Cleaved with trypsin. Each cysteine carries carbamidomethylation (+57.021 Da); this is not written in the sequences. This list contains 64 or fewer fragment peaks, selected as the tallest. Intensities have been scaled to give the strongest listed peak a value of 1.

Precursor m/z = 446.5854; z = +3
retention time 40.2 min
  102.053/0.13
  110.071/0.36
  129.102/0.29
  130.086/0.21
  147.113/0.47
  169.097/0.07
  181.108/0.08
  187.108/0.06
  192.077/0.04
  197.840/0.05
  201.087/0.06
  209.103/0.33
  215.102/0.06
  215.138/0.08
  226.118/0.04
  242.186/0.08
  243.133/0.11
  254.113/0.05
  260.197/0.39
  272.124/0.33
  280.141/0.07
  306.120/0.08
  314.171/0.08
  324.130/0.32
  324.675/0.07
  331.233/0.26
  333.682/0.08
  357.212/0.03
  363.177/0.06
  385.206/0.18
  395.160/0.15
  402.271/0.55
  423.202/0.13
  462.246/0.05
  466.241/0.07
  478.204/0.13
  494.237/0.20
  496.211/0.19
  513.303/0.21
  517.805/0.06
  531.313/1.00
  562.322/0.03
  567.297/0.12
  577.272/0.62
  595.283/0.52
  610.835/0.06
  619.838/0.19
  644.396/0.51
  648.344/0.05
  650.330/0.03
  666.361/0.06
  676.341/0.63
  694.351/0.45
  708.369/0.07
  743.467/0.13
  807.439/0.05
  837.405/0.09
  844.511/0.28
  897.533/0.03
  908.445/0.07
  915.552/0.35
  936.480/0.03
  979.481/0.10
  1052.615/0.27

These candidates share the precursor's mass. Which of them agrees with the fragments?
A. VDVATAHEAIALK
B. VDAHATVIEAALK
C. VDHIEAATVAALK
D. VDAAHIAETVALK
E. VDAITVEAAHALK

Candidate B.

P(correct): 99%
Labelled peaks: imm. H 110.07, y1-H2O 129.10, y1-NH3 130.09, y1 147.11, internal-AH-CO 181.11, a2 187.11, internal-EA 201.09, internal-AH 209.10, b2 215.10, internal-IE-CO 215.14, y2-H2O 242.19, internal-IE 243.13, internal-EAA-H2O 254.11, y2 260.20, internal-EAA 272.12, internal-AHA 280.14, internal-IEA 314.17, internal-DAH 324.13, y3 331.23, internal-IEAA 385.21, y4 402.27, b4 423.20, a5 466.24, b5 494.24, y5-H2O 513.30, y10-H2O^2 517.81, y5 531.31, y11^2 562.32, b6-H2O 577.27, b6 595.28, y12-H2O^2 610.84, y12^2 619.84, y6 644.40, a7 666.36, b7-H2O 676.34, b7 694.35, y7 743.47, b8 807.44, y8 844.51, y9-H2O 897.53, y9 915.55, b9 936.48, y10 1052.62